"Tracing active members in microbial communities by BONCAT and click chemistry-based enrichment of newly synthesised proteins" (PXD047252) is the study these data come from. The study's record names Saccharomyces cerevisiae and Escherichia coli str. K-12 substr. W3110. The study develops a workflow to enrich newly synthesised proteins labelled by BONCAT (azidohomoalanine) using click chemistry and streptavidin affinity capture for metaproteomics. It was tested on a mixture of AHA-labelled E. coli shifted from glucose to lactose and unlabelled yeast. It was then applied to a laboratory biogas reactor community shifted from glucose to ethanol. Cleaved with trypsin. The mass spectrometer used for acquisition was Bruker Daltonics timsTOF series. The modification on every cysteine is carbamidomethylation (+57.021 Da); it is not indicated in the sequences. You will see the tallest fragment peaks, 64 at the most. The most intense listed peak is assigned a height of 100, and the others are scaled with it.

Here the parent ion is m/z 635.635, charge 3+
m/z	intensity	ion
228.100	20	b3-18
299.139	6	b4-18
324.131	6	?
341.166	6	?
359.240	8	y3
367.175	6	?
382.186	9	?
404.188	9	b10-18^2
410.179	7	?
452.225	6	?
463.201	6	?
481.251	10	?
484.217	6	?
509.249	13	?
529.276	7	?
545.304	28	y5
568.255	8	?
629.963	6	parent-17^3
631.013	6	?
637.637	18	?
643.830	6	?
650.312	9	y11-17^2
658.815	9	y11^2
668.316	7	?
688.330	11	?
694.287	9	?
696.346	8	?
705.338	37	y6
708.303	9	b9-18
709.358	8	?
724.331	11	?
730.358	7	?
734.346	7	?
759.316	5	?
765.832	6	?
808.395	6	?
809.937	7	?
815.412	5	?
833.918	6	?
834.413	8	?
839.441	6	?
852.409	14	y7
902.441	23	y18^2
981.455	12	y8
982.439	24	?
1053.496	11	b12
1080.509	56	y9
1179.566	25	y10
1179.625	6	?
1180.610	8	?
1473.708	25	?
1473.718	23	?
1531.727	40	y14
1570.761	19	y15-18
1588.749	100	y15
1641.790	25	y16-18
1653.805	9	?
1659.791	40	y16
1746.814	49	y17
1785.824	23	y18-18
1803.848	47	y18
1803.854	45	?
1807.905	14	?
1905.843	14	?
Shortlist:
1. TGSAGGTGHVVEFCGEAIR (prob. 99%)
Formula: C79H125N25O28S
Share of listed intensity explained: 61%
Cleavages seen: 13 of 18
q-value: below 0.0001
Source protein: 3-isopropylmalate dehydratase large subunit (leuC, Q8XA00)
Residues: 191-209
Neutral mass: 1903.883 Da
Order not shown by the fragments: G6-G8, G15-E16, A17-R19